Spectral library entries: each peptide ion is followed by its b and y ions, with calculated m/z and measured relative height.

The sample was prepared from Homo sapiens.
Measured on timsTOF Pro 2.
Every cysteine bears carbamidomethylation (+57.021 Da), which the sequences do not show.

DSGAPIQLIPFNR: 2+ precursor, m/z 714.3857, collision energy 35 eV
	<260.0877, 62> = b3
	<428.1776, 100> = b5
	<533.2831, 41> = y4
	<541.2617, 61> = b6
	<646.3671, 55> = y5
	<759.4512, 48> = y6
	<782.4043, 43> = b8
	<887.5098, 33> = y7
	<895.4883, 31> = b9
	<1097.6466, 39> = y9

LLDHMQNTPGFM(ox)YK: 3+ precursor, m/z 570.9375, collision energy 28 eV
	<477.2291, 97> = b8^2
	<604.2800, 38> = y4
	<610.3018, 75> = b5
	<661.3014, 21> = y5
	<685.3050, 6> = y11^2
	<738.3604, 57> = b6
	<758.3542, 74> = y6
	<799.3605, 100> = y13^2
	<852.4033, 76> = b7

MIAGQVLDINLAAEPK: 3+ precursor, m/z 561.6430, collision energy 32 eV
	<244.1656, 55> = y2
	<245.1318, 37> = b2
	<373.1904, 34> = b4
	<373.2082, 69> = y3
	<428.2504, 45> = y8^2
	<444.2453, 60> = y4
	<501.2490, 49> = b5
	<515.2824, 100> = y5
	<591.8401, 62> = y11^2
	<600.3174, 59> = b6
	<628.3665, 35> = y6
	<713.4015, 45> = b7
	<742.4094, 28> = y7
	<828.4284, 29> = b8
	<855.4935, 40> = y8
	<941.5125, 13> = b9
	<970.5204, 22> = y9
	<1055.5554, 32> = b10
	<1083.6045, 34> = y10
	<1182.6729, 39> = y11

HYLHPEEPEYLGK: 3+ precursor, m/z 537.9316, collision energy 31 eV
	<204.1343, 51> = y2
	<301.1295, 70> = b2
	<353.6921, 66> = y6^2
	<389.1876, 43> = b6^2
	<414.2136, 53> = b3
	<453.7089, 37> = b7^2
	<480.2816, 42> = y4
	<531.2611, 93> = y9^2
	<551.2725, 100> = b4
	<566.7565, 57> = b9^2
	<648.2882, 57> = b10^2
	<648.3253, 47> = b5
	<706.3770, 46> = y6
	<733.3409, 30> = b12^2
	<737.8643, 79> = y12^2
	<777.3679, 41> = b6
	<835.4196, 35> = y7
	<906.4105, 11> = b7
	<964.4622, 33> = y8
	<1061.5150, 46> = y9
	<1132.5059, 28> = b9
	<1295.5691, 51> = b10

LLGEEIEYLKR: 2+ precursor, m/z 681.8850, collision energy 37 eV
	<303.2139, 68> = y2
	<413.2395, 67> = b4
	<416.2980, 59> = y3
	<542.2820, 36> = b5
	<579.3613, 55> = y4
	<655.3661, 49> = b6
	<708.4039, 100> = y5
	<821.4880, 65> = y6
	<950.5306, 27> = y7
	<1079.5731, 24> = y8
	<1136.5946, 72> = y9
	<1249.6787, 27> = y10

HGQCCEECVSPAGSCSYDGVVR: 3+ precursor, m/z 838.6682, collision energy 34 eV
	<323.1462, 33> = b3
	<373.2558, 22> = y3
	<430.2773, 27> = y4
	<451.1500, 33> = b7^2
	<521.7347, 55> = y9^2
	<531.1653, 50> = b8^2
	<545.3042, 26> = y5
	<550.2455, 32> = y10^2
	<580.6995, 42> = b9^2
	<624.2155, 55> = b10^2
	<634.2904, 100> = y12^2
	<643.2075, 13> = b5
	<672.7419, 29> = b11^2
	<677.8065, 51> = y13^2
	<708.2605, 30> = b12^2
	<708.3675, 28> = y6
	<736.7712, 39> = b13^2
	<772.2501, 24> = b6
	<780.2872, 38> = b14^2
	<795.3995, 18> = y7
	<901.2927, 21> = b7
	<955.4302, 19> = y8
	<1042.4623, 14> = y9
	<1061.3234, 19> = b8
	<1071.3744, 27> = b19^2
	<1099.4836, 19> = y10
	<1160.3917, 26> = b9
	<1160.4585, 9> = y20^2
	<1170.5208, 13> = y11
	<1247.4238, 29> = b10
	<1267.5736, 12> = y12
	<1354.6056, 12> = y13
	<1415.5137, 20> = b12